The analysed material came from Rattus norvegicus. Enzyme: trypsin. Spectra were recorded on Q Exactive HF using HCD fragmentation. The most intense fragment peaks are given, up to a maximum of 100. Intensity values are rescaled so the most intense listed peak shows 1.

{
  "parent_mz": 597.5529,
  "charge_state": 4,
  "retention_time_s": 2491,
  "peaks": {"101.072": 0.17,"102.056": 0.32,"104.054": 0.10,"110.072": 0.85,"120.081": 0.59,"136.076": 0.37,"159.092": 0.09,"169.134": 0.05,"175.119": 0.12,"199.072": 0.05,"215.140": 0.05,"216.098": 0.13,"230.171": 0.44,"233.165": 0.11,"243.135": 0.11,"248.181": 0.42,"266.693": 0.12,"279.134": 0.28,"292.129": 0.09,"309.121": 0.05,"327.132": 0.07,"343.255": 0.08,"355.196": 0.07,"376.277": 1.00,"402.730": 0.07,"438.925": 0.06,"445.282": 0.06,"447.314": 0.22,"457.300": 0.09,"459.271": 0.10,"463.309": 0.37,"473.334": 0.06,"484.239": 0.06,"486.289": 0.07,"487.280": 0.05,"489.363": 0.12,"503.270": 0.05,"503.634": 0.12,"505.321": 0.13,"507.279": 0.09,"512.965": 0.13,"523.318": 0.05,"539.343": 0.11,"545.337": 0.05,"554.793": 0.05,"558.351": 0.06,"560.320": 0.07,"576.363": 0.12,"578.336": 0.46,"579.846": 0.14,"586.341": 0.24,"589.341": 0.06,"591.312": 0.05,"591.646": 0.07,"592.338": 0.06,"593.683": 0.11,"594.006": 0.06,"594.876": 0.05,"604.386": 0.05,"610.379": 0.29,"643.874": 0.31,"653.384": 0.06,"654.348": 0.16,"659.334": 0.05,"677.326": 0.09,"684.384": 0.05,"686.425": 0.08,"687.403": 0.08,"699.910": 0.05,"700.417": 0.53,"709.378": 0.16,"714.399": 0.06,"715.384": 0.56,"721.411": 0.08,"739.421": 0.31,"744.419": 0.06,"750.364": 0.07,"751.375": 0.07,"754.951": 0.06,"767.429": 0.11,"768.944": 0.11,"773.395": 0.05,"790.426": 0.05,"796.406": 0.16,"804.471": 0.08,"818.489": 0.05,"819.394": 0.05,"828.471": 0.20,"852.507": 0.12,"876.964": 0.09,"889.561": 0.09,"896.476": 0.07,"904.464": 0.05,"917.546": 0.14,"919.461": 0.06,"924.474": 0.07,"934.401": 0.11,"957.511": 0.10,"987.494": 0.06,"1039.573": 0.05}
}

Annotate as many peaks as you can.
y1	376.277
y2	463.309
y3	578.336
y4	709.378
y4++	355.196
y5	796.406
y6	924.474
b1	343.255
b2	457.300
b3	586.341
b4	715.384
b5	828.471
b6	957.511
y3-H2O	560.320
a3	558.351
imm(Q)	101.072
imm(E)	102.056
imm(M)	104.054
imm(Y)	136.076
cleaved tag	230.171

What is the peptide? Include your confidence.
[TMT6plex]-INEELESQYQQSMDSK[TMT6plex] [confident, 99%]

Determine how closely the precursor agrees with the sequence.
The error is +4.1 ppm relative to the theoretical m/z of 597.5505.

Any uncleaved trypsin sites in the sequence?
None were missed.